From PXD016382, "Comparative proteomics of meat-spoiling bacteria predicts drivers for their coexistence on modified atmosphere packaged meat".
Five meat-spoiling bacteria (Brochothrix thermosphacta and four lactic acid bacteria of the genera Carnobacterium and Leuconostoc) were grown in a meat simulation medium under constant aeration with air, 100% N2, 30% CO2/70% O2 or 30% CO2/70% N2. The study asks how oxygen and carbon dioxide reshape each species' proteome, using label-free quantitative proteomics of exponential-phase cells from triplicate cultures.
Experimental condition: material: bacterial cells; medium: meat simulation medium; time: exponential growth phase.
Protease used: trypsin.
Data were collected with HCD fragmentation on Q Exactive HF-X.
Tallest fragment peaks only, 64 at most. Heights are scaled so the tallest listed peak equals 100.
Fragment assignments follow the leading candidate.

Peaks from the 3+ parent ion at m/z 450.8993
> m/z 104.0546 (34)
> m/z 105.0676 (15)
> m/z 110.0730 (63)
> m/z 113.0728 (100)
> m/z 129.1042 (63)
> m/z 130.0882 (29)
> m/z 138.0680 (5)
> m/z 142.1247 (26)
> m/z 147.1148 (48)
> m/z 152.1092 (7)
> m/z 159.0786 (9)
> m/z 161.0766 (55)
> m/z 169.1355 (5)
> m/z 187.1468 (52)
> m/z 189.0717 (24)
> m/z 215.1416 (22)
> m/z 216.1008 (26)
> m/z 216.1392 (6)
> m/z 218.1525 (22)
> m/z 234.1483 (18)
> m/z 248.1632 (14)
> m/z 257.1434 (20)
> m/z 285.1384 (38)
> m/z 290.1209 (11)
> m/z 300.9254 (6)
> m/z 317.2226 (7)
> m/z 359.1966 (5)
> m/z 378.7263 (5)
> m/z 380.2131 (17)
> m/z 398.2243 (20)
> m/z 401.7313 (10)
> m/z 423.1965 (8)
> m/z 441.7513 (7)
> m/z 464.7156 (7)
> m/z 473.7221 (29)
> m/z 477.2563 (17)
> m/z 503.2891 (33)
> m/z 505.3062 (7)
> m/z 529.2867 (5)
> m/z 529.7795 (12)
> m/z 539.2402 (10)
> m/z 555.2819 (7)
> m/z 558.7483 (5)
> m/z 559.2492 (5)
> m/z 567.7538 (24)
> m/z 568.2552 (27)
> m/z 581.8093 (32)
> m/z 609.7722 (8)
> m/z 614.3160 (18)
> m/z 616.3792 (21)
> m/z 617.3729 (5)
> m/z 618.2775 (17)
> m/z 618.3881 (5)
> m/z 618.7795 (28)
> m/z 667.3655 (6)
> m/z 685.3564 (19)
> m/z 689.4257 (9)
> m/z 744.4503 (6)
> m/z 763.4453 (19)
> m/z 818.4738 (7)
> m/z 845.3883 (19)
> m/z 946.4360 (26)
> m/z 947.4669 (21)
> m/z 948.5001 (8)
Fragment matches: y1+ +K 147.1148; y2+ +T 248.1632; y4+ +KE 505.3062; y5+ +L 618.3881; y6+ +A 689.4257; y7+ +E 818.4738; y10++ +SQE 581.8093; b2+ +GM 189.0717; y1-H2O+ 129.1042; y1-NH3+ 130.0882; y3-H2O+ 359.1966; y9-H2O++ 529.2867; y9-NH3++ 529.7795; a2+ 161.0766; imm M 104.0546
Assignment: GMSQEEALKETK (confidence 99%)
Modified residues: none
Chemical formula: C55H95N15O22S
Theoretical neutral mass: 1349.6497 Da
Mass error: +19.5 ppm
Matched intensity: 28%
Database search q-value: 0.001
Residues whose order the peaks leave open: G1-M2, S3-E5, K9-E10
Likely also present: ITGMTC[+57.0215]AHC[+57.0215]VAK (3+, m/z 450.22): b2+ 215.1416; y2+ 218.1525; y3+ 317.2226; y4+ 477.2563; y5+ 614.3160; y6+ 685.3564; y7+ 845.3883; y8+ 946.4360